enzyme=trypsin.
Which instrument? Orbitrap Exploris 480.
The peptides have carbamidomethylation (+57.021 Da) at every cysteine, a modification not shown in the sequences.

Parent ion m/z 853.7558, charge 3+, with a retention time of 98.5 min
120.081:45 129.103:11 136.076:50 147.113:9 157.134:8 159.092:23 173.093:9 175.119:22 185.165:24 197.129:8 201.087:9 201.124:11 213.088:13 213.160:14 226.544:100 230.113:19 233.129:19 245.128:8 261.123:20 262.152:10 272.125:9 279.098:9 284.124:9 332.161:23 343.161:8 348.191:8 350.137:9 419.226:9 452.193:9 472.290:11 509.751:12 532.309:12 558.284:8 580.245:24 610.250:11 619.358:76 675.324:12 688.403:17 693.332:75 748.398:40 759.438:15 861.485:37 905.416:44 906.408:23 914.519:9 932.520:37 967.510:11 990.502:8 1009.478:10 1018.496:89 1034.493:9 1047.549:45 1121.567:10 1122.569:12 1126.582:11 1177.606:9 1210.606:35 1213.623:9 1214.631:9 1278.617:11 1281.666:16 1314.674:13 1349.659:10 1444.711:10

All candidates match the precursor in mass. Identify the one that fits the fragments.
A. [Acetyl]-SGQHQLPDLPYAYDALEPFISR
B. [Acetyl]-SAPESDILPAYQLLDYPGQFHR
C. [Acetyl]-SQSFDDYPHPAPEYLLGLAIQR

A, namely [Acetyl]-SGQHQLPDLPYAYDALEPFISR.

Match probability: 0.99
Annotated peaks: 120.081 (immonium F), 136.076 (immonium Y), 175.119 (y1), 201.124 (internal IS), 213.088 (internal PD), 233.129 (internal PY-CO), 245.128 (y2-NH3), 261.123 (internal PY), 262.152 (y2), 279.098 (internal YD), 332.161 (internal PYA), 348.191 (internal FIS), 350.137 (internal AYD), 452.193 (b4), 509.751 (b9²⁺), 558.284 (b10²⁺), 580.245 (b5), 610.250 (internal PYAYD), 619.358 (y5), 675.324 (b12²⁺), 693.332 (b6), 748.398 (y6), 861.485 (y7), 905.416 (b8), 914.519 (y8-H2O), 932.520 (y8), 990.502 (y17²⁺), 1018.496 (b9), 1047.549 (y9), 1210.606 (y10), 1278.617 (b11), 1281.666 (y11), 1349.659 (b12), 1444.711 (y12)